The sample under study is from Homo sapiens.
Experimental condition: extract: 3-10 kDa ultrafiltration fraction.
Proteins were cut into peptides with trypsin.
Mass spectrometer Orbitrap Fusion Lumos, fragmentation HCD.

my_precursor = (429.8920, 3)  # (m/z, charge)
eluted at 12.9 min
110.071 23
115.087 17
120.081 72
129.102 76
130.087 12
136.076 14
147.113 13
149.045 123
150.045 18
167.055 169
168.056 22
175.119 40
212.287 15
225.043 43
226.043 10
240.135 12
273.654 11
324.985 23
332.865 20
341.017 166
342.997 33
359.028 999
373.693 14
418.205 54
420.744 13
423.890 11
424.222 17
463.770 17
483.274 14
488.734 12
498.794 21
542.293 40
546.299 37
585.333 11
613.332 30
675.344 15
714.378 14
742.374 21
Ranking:
  (ac)-RITEAEKNER | 35%
Explained peaks: 175.119 is y1, 273.654 is y4^2, 373.693 is y6^2, 418.205 is y3, 423.890 is p-H2O^3, 424.222 is p-NH3^3, 488.734 is y8^2, 542.293 is b4, 546.299 is y4, 585.333 is a5, 613.332 is b5, 675.344 is y5, 714.378 is a6, 742.374 is b6